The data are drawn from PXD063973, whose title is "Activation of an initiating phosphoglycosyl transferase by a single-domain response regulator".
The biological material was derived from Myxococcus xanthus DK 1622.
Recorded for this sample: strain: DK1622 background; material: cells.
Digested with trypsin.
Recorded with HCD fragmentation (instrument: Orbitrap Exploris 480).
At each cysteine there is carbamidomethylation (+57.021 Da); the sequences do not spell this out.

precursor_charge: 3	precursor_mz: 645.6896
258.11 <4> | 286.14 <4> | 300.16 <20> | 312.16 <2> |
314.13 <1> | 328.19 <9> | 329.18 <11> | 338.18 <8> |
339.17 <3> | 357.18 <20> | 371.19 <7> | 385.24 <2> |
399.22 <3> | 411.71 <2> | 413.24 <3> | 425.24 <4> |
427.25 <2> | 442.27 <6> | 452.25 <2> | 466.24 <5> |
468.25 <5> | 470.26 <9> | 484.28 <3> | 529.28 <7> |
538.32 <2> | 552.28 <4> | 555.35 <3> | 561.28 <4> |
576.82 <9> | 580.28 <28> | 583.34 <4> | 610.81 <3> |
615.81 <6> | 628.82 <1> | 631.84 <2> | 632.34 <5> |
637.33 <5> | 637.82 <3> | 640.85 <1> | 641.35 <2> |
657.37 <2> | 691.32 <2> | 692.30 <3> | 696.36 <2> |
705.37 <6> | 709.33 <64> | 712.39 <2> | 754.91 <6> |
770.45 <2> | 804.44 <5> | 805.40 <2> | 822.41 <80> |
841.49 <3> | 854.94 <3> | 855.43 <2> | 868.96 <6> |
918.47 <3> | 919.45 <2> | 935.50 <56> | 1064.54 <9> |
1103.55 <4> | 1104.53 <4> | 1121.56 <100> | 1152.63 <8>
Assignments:
529.28: y(5)
657.37: y(6)
329.18: y(6)++
770.45: y(7)
841.49: y(8)
1152.63: y(11)
576.82: y(11)++
640.85: y(12)++
705.37: y(13)++
754.91: y(14)++
804.44: y(15)++
868.96: y(16)++
328.19: b(3)
427.25: b(4)
631.84: y(12)-H2O++
632.34: y(12)-NH3++
696.36: y(13)-H2O++
641.35: y(12)++ isotope
Best candidate: VVEVVEQPDVALKPGEAR
ID confidence: probable
Elemental formula: C85H143N23O28
Calculated monoisotopic mass: 1934.0473 Da
Mass error: -0.2 ppm
Matched intensity: 14%
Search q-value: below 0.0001
Measured neutral mass: 1934.047 Da
Likely co-fragmented peptide: AVGELLENQYR (2+), giving y(2) 338.18, b(4) 357.18, y(3) 466.24, b(5) 470.26, y(4) 580.28, b(6) 583.34, y(5) 709.33, b(7) 712.39, y(6) 822.41, y(7) 935.50, y(8) 1064.54, y(9) 1121.56